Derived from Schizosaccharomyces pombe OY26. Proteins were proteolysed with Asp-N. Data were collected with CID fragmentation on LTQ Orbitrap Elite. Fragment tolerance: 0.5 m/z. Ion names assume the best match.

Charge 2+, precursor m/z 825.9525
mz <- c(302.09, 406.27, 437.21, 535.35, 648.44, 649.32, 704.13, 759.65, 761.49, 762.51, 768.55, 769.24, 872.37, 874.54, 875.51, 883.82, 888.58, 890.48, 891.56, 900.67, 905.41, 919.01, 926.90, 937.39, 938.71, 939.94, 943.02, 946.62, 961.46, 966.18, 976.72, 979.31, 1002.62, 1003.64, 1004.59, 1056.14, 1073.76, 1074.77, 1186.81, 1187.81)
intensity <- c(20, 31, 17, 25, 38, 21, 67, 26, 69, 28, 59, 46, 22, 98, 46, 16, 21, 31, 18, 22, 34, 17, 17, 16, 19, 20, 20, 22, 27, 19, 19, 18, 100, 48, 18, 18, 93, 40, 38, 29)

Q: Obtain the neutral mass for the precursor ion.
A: That works out to 1649.890 Da: (m/z − 1.00728) × 2.

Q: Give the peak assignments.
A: y4 406.27, y5 +E 535.35, y6 +I 648.44, y7 +L 761.49, y8 +I 874.54, y9 +K 1002.62, y10 +A 1073.76, y11 +L 1186.81, y13^2 +GY 704.13, y14^2 +E 768.55, b3 +DEG 302.09, b6 +YLA 649.32, b8 +KI 890.48, y14-H2O^2 759.65, a4 437.21, y7 M+1 762.51, y8 M+1 875.51, b8 M+1 891.56, y10 M+1 1074.77, y11 M+1 1187.81

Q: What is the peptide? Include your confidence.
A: DEGYLAKILIETGTK 99%

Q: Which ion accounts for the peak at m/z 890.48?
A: The annotation at m/z 890.48 is b8, which stands for the first 8 residues (DEGYLAKI), charge 1+.

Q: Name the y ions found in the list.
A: y4, y5, y6, y7, y8, y9, y10, y11, y13 and y14.